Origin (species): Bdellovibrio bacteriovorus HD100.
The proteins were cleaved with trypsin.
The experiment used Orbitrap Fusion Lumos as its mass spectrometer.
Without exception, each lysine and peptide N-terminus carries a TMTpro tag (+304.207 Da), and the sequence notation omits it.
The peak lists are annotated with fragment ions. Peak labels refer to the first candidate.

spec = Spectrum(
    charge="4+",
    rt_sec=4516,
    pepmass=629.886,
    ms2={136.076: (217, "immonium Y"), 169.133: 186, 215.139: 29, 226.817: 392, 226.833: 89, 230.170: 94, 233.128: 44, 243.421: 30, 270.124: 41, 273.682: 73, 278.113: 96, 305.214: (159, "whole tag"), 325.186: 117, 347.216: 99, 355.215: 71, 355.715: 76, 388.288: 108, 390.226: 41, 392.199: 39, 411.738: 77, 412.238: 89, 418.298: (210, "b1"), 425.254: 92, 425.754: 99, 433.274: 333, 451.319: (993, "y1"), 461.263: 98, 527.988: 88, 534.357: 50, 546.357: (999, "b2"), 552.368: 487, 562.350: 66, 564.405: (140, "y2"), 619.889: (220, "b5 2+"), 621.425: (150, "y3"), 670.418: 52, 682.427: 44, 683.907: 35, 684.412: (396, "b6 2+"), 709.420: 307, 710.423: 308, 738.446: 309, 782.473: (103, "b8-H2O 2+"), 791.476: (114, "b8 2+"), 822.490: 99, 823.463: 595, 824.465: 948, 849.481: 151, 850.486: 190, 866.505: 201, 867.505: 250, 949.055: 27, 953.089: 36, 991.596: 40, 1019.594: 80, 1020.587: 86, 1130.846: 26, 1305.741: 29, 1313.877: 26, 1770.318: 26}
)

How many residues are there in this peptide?
14 residues in total.

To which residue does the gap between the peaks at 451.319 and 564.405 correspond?
The spacing comes out at 113.086. That corresponds to leucine or isoleucine (L/I), residue mass 113.084.

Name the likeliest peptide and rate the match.
LQPYKEITLSNGLK [secure]
Likely interfering peptide: QLYNPVQWTK [z=3] - 552.37 (y2); 709.42 (b3); 738.45 (y3); 823.46 (b4); 866.51 (y4)